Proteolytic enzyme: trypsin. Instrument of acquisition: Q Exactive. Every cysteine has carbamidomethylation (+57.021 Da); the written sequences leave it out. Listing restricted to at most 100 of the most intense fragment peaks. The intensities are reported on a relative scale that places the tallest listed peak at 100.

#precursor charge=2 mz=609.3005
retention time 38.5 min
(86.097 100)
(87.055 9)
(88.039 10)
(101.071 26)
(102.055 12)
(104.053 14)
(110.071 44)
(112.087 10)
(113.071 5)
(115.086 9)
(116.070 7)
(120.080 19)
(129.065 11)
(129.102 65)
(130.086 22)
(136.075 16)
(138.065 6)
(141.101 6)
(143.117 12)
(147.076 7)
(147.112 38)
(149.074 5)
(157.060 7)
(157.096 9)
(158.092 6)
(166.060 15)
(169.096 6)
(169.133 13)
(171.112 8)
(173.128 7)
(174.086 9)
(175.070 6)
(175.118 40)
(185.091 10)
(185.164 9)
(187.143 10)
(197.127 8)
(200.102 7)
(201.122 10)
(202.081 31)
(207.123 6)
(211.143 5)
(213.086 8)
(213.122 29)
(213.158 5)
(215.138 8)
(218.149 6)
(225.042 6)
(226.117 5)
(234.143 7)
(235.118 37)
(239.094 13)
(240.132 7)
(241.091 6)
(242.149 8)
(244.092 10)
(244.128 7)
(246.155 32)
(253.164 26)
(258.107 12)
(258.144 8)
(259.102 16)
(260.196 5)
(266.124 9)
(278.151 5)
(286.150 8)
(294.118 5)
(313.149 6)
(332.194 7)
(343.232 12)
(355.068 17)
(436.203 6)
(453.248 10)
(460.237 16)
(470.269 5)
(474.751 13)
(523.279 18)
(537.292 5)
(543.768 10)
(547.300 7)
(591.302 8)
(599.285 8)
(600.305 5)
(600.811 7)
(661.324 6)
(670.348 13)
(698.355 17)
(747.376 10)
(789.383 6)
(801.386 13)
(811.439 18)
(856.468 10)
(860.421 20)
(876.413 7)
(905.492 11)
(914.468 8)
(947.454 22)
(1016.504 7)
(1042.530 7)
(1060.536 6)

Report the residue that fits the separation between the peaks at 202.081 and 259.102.
The separation is 57.021, consistent with glycine (G) at residue mass 57.021.

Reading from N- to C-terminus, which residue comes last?
Lysine, written K.

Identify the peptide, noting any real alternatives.
NSGVAQADWAAK (high)

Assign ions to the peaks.
129.102 y1-H2O+, 147.112 y1+, 202.081 b2+, 101.071 imm Q, 130.086 y1-NH3+, 860.421 y8+, 259.102 b3+, 201.122 y2-NH3+, 88.039 imm D, 174.086 a2+, 87.055 a1+, 1016.504 y10+, 661.324 y6+, 789.383 y7+, 218.149 y2+, 241.091 b3-H2O+

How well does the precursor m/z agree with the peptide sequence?
The theoretical value, m/z 609.2991, yields a relative error of +2.3 ppm.